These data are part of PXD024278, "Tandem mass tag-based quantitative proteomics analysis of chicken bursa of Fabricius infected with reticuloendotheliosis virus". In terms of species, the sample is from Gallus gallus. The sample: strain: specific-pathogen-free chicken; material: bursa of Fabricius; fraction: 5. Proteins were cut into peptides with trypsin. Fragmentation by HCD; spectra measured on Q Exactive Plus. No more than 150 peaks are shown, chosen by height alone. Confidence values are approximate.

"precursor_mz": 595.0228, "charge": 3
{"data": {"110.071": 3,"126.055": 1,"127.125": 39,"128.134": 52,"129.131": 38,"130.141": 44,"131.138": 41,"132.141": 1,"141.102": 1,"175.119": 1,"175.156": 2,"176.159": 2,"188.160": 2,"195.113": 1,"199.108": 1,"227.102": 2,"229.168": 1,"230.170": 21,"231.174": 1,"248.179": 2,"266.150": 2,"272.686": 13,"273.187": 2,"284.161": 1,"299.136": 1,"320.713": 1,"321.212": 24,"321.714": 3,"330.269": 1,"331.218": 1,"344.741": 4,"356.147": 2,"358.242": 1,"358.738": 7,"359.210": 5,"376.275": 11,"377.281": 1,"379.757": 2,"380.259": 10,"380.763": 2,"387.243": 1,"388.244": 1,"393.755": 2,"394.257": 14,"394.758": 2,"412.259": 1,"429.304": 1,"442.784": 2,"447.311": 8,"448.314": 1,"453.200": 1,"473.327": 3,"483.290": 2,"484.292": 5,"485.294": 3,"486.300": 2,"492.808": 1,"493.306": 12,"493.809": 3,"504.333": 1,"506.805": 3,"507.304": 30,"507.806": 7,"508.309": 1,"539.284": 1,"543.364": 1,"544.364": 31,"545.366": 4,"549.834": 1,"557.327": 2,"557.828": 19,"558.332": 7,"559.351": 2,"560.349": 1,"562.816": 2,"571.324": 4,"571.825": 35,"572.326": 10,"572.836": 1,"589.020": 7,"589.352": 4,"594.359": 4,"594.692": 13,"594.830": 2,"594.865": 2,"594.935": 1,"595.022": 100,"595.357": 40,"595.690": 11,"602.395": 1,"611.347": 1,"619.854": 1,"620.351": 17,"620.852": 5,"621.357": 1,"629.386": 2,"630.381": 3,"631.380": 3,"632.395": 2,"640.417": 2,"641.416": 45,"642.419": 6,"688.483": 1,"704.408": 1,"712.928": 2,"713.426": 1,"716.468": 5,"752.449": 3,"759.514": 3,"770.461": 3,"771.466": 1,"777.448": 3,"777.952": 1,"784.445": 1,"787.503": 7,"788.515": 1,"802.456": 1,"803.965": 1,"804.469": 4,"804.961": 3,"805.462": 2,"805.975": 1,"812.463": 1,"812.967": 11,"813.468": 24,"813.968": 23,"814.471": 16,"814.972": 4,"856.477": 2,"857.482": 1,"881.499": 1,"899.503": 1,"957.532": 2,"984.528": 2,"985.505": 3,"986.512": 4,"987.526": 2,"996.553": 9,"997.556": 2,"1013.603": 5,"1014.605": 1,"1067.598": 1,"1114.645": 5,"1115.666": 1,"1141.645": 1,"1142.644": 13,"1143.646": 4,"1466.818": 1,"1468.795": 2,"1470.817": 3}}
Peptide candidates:
1) [TMT6plex]-EK[TMT6plex]APEEPPAK[TMT6plex]: 99%
Error: -1.7 ppm
Explained intensity: 73%
Residues whose order the peaks leave open: none
Interpreted peaks:
- precursor+++, 595.022
- tag reporter, 128.134
- y4, 641.416
- tag reporter, 130.141
- tag reporter, 131.138
- precursor+++ isotope, 595.357
- tag reporter, 127.125
- tag reporter, 129.131
- b6++, 571.825
- y3, 544.364
- b5++, 507.304
- y4++, 321.212
- intact tag, 230.170
- b7++, 620.351
- b3++, 394.257
- y3++, 272.686
- b6, 1142.644
- y1, 376.275
- precursor+++ 2nd isotope, 595.690
- b6++ isotope, 572.326
- y7, 996.553
- y2, 447.311
- b5++ isotope, 507.806
- b2++, 358.738
- precursor-H2O+++, 589.020
- b3, 787.503
- y4 isotope, 642.419
- b2, 716.468
- a6, 1114.645
- b5, 1013.603
- b7++ isotope, 620.852
- b1, 359.210
- b6 isotope, 1143.646
- y3 isotope, 545.366
- precursor-H2O+++ isotope, 589.352
- y5, 770.461
- y5-H2O, 752.449
- y4++ isotope, 321.714
- a3, 759.514
- y9++, 712.928
- b4++, 442.784
- b6-H2O++, 562.816
- y7 isotope, 997.556
- y3++ isotope, 273.187
- PE internal, 227.102
- b3++ isotope, 394.758
- PPA internal, 266.150
- PEE internal, 356.147
- a1, 331.218
- y8, 1067.598
- b5 isotope, 1014.605
- y6, 899.503
- y1 isotope, 377.281
- y9++ isotope, 713.426
- intact tag isotope, 231.174
- PEEP internal, 453.200
- PE-CO internal, 199.108
- y5 isotope, 771.466
- y2-H2O, 429.304
- PP internal, 195.113
- y6-H2O, 881.499
- b5++ 2nd isotope, 508.309
- tag reporter isotope, 132.141
- b7++ 2nd isotope, 621.357
- y2 isotope, 448.314
- b7-H2O++, 611.347